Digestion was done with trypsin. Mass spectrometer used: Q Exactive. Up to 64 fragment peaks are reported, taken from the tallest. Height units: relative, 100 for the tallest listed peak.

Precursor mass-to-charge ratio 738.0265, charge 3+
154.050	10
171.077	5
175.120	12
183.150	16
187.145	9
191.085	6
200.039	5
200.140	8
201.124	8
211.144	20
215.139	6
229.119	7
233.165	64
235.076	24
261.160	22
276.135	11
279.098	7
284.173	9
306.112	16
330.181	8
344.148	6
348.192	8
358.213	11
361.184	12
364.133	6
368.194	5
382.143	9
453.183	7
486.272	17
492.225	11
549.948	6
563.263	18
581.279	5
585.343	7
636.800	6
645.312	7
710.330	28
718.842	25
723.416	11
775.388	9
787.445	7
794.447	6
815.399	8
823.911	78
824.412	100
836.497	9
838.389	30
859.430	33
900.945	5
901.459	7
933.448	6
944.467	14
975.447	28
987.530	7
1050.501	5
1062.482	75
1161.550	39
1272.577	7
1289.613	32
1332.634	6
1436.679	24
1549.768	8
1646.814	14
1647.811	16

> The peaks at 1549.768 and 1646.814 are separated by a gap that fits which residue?
That is a gap of 97.046, so it matches proline (P) (residue mass 97.053).

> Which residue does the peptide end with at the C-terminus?
Residue: arginine (R).

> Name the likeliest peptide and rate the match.
IFSM[Oxidation]APLFQVSHQFAMGER
Confidence in the match: 99%

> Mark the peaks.
824.412 is y14++ M+1 | 823.911 is y14++ | 1062.482 is y9 | 233.165 is a2 | 1161.550 is y10 | 859.430 is y15++ | 1289.613 is y11 | 838.389 is y7 | 975.447 is y8 | 710.330 is y6 | 718.842 is y12++ | 235.076 is int. SM[Oxidation] | 1436.679 is y12 | 261.160 is b2 | 211.144 is int. PL | 563.263 is y5 | 486.272 is int. PLFQ | 306.112 is int. SM[Oxidation]A | 183.150 is int. PL-CO | 1647.811 is y14 M+1 | 1646.814 is y14 | 361.184 is y3 | 175.120 is y1 | 358.213 is int. PLF | 492.225 is y4 | 276.135 is int. FQ | 382.143 is int. FSM[Oxidation] | 775.388 is y13++ | 815.399 is y14-NH3++ | 1549.768 is y13 | 348.192 is b3 | 330.181 is b3-H2O | 987.530 is b9-CH4SO | 453.183 is int. FSM[Oxidation]A | 585.343 is int. PLFQV | 645.312 is y11++ | 1272.577 is y11-NH3 | 364.133 is int. FSM[Oxidation]-H2O | 636.800 is y11-NH3++ | 581.279 is y10++

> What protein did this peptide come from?
Translocase of outer membrane 40 kDa subunit (FUG_LOCUS421448, A0A2H3HET7, Gibberella zeae), residues 73 to 91.

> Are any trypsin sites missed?
The peptide contains none.

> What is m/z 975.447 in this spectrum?
Peak at m/z 975.447, assigned y8: the last 8 residues (HQFAMGER), charge 1+.